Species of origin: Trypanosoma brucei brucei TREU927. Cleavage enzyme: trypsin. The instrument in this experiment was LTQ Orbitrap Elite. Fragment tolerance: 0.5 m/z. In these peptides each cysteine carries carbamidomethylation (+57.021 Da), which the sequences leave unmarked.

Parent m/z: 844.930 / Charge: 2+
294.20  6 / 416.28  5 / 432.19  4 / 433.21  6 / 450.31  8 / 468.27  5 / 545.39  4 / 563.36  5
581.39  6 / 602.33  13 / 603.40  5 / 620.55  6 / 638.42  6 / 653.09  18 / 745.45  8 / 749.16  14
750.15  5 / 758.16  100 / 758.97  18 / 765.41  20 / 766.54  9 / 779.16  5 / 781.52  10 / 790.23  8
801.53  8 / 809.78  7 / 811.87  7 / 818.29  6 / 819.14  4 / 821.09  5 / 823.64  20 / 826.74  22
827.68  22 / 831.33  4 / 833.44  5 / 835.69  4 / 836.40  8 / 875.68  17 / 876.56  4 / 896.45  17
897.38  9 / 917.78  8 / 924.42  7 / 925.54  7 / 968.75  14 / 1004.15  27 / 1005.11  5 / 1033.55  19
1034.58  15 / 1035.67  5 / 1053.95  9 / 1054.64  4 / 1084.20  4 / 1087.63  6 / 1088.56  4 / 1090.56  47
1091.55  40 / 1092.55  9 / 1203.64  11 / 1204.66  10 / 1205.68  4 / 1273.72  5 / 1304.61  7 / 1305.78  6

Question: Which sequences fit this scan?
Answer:
#1 SSPLTIGHMYWLQR, 0.99

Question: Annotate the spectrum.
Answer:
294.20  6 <unassigned> / 416.28  5 <y3> / 432.19  4 <unassigned> / 433.21  6 <unassigned> / 450.31  8 <unassigned> / 468.27  5 <b5-H2O> / 545.39  4 <unassigned> / 563.36  5 <unassigned>
581.39  6 <b6-H2O> / 602.33  13 <y4> / 603.40  5 <y4 iso1> / 620.55  6 <unassigned> / 638.42  6 <b7-H2O> / 653.09  18 <y10²⁺> / 745.45  8 <unassigned> / 749.16  14 <unassigned>
750.15  5 <unassigned> / 758.16  100 <y12²⁺ or b13²⁺> / 758.97  18 <unassigned> / 765.41  20 <y5> / 766.54  9 <y5 iso1> / 779.16  5 <unassigned> / 781.52  10 <unassigned> / 790.23  8 <unassigned>
801.53  8 <y13²⁺> / 809.78  7 <unassigned> / 811.87  7 <unassigned> / 818.29  6 <unassigned> / 819.14  4 <unassigned> / 821.09  5 <unassigned> / 823.64  20 <unassigned> / 826.74  22 <unassigned>
827.68  22 <unassigned> / 831.33  4 <unassigned> / 833.44  5 <unassigned> / 835.69  4 <unassigned> / 836.40  8 <unassigned> / 875.68  17 <unassigned> / 876.56  4 <unassigned> / 896.45  17 <y6>
897.38  9 <y6 iso1> / 917.78  8 <unassigned> / 924.42  7 <b9> / 925.54  7 <unassigned> / 968.75  14 <unassigned> / 1004.15  27 <unassigned> / 1005.11  5 <unassigned> / 1033.55  19 <y7>
1034.58  15 <y7 iso1> / 1035.67  5 <unassigned> / 1053.95  9 <unassigned> / 1054.64  4 <unassigned> / 1084.20  4 <unassigned> / 1087.63  6 <b10> / 1088.56  4 <b10 iso1> / 1090.56  47 <y8>
1091.55  40 <y8 iso1> / 1092.55  9 <unassigned> / 1203.64  11 <y9> / 1204.66  10 <y9 iso1> / 1205.68  4 <unassigned> / 1273.72  5 <b11> / 1304.61  7 <y10> / 1305.78  6 <y10 iso1>

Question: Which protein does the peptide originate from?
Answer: SAM-dependent MTase RsmB/NOP-type domain-containing protein (Tb11.01.8230, Q381D3), residues 308 to 321.